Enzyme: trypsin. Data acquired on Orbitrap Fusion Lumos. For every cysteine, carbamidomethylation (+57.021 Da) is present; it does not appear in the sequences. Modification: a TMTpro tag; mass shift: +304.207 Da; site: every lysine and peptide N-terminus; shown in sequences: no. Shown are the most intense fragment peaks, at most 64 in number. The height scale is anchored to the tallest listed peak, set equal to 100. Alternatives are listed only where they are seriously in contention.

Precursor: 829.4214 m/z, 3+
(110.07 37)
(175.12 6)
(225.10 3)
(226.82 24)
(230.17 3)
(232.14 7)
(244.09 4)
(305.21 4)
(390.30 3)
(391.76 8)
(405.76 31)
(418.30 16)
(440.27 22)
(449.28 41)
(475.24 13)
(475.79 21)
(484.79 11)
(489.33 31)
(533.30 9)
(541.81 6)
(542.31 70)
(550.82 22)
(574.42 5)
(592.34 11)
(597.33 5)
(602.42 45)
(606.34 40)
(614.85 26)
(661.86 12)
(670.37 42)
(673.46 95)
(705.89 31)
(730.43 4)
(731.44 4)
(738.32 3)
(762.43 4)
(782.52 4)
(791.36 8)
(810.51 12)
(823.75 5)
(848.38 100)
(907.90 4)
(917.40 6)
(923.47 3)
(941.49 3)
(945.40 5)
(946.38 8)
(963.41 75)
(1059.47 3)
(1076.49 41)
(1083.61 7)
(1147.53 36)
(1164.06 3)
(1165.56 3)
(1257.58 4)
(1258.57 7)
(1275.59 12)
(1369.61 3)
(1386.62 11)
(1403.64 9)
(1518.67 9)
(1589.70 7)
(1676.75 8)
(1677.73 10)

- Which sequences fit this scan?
  LAIAHSADQQALN(deam)GGQMGWGR
Match probability: 0.99

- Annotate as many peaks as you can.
  110.07 -> imm H, 175.12 -> y1, 225.10 -> internal-HS, 232.14 -> y2, 244.09 -> internal-DQ, 305.21 -> cleaved tag, 390.30 -> a1, 405.76 -> b5 2+, 418.30 -> b1, 440.27 -> b6-H2O 2+, 449.28 -> b6 2+, 475.24 -> y4, 475.79 -> b7-H2O 2+, 484.79 -> b7 2+, 489.33 -> b2, 533.30 -> b8-H2O 2+, 542.31 -> b8 2+, 574.42 -> a3, 597.33 -> b9-H2O 2+, 602.42 -> b3, 606.34 -> b9 2+, 661.86 -> b10-NH3 2+, 670.37 -> b10 2+, 673.46 -> b4, 705.89 -> b11 2+, 762.43 -> b12 2+, 782.52 -> a5, 791.36 -> y7, 810.51 -> b5, 823.75 -> precursor-NH3 3+, 848.38 -> y8, 946.38 -> y9-NH3, 963.41 -> y9, 1059.47 -> y10-NH3, 1076.49 -> y10, 1083.61 -> b8, 1147.53 -> y11, 1258.57 -> y12-NH3, 1275.59 -> y12, 1386.62 -> y13-NH3, 1403.64 -> y13, 1518.67 -> y14, 1589.70 -> y15, 1676.75 -> y16

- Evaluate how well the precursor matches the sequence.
  The error is -1.3 ppm, given a calculated m/z of 829.4225.